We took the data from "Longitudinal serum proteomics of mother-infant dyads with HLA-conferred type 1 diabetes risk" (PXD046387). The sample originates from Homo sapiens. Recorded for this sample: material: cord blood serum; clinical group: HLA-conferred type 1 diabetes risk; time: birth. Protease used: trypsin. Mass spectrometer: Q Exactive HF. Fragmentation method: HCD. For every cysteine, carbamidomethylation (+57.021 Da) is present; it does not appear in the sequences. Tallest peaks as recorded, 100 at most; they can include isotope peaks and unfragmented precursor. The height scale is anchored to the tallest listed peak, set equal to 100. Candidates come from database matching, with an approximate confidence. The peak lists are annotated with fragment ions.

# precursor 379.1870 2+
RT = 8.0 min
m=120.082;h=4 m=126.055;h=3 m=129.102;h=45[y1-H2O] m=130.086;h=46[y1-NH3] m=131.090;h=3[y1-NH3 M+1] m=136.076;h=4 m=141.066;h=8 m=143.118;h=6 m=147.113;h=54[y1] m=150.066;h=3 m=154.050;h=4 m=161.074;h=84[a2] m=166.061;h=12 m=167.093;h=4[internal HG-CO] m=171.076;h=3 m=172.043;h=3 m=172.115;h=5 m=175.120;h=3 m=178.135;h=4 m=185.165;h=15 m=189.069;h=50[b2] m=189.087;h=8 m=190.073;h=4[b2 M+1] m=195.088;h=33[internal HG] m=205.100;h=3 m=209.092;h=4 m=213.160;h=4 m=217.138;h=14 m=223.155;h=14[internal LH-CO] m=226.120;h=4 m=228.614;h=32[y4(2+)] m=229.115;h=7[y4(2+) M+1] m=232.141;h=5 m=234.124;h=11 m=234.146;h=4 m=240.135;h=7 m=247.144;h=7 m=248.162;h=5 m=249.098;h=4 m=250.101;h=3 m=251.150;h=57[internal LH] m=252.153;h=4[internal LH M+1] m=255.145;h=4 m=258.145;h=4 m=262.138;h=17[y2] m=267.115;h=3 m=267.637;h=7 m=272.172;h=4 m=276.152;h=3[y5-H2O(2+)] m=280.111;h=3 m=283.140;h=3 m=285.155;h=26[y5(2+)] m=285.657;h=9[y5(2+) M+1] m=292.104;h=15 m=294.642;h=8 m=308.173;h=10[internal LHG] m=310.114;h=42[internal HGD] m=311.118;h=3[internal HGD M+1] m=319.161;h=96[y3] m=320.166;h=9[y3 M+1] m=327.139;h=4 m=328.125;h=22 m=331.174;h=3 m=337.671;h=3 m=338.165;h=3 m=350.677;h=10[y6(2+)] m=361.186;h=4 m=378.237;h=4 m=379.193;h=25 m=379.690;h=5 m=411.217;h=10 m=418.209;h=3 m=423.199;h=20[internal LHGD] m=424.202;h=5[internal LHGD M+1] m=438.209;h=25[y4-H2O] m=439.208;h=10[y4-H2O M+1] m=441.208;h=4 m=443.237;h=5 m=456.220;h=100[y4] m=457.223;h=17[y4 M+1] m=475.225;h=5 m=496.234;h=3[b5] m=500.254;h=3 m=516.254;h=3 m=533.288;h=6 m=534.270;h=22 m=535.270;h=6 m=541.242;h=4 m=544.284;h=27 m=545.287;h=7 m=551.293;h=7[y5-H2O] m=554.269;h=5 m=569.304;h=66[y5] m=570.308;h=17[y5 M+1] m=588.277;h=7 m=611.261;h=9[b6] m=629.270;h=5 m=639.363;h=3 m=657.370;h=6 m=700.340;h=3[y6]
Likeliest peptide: GMLHGDK - very high, 99%
Molecular formula: C31H52N10O10S; Monoisotopic mass: 756.3589 Da; Explained intensity: 69%; Bonds covered: 6 of 6; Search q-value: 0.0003; Protein: Beta-2-glycoprotein 1 (APOH, P02749); Location: 289-295; Observed mass: 756.359 Da; Order taken from the database: none